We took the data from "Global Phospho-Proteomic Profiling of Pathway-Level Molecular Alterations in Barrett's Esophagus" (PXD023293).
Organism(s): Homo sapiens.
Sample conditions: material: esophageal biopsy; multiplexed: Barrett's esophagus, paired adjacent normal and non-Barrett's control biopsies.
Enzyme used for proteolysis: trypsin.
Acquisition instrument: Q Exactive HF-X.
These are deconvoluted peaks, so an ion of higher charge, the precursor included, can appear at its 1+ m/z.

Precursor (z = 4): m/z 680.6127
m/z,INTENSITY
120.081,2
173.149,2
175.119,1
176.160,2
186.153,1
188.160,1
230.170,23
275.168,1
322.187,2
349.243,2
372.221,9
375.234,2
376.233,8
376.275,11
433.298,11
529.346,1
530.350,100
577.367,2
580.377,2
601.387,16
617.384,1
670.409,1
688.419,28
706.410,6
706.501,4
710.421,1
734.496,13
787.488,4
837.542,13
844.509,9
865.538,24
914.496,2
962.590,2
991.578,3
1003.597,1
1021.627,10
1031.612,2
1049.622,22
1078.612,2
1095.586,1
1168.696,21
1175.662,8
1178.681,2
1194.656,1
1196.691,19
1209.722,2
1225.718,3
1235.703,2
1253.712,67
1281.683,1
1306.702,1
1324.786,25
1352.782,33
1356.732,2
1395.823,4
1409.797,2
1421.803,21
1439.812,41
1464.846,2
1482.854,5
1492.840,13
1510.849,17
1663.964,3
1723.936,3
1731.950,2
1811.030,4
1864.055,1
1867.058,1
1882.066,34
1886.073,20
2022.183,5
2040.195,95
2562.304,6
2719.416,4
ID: [TMT6plex]-TWK[TMT6plex]EVC[Carbamidomethyl]FAC[Carbamidomethyl]VDGK[TMT6plex]EFR
Chance of being right: 0.60
Competing matches: nothing close
Neutral mass: 2718.422 Da
Ions assigned:
imm. F: 120.081
y(1): 175.119
tag ion: 230.170
y(2): 322.187
b(4): 1003.597
prec: 2719.416